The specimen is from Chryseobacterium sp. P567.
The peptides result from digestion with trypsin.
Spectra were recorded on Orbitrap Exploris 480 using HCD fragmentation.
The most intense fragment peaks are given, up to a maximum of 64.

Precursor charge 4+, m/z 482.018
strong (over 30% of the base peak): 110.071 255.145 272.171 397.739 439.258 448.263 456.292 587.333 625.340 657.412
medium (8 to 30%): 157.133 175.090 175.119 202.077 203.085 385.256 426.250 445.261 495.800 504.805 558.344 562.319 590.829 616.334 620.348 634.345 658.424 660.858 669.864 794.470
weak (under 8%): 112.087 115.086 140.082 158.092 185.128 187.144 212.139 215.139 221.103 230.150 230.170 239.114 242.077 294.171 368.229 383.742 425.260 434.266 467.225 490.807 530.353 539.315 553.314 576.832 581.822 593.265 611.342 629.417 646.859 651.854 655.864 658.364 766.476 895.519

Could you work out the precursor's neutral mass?
That works out to 1924.043 Da: (m/z − 1.00728) × 4.

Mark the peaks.
110.07 Imm-H, 112.09 Imm-R-NH3, 157.13 internal AL-CO, 158.09 y1-NH3, 175.09 internal AM-CO, 175.12 y1, 185.13 internal AL, 187.14 internal TL-CO, 203.09 internal AM, 215.14 internal TL, 221.10 internal HT-H2O, 230.17 cleaved tag, 239.11 internal HT, 255.15 y2-NH3, 272.17 y2, 294.17 y5++, 368.23 y3-NH3, 385.26 y3, 397.74 b5++, 445.26 b2, 448.26 b6++, 456.29 y4, 467.23 internal HTLN(+0.98), 495.80 b7-H2O++, 504.81 b7++, 530.35 a3, 553.31 b8-H2O++, 558.34 b3, 562.32 b8++, 581.82 b9-H2O++, 587.33 y5, 590.83 b9++, 625.34 b10-H2O++, 629.42 a4, 634.35 b10++, 657.41 b4, 658.36 y6, 660.86 b11-H2O++, 669.86 b11++, 766.48 a5, 794.47 b5, 895.52 b6

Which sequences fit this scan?
(+229.16)-SQLVHTLN(+0.98)GSAMALPR 98%

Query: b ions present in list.
b2, b3, b4, b5, b6, b7, b8, b9, b10 and b11.

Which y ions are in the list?
y1, y2, y3, y4, y5 and y6.

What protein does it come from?
Serine--tRNA ligase (EU348_13285, A0A411DP65, Chryseobacterium indologenes), residues 376 to 391; number of other genes with the same peptide: 4.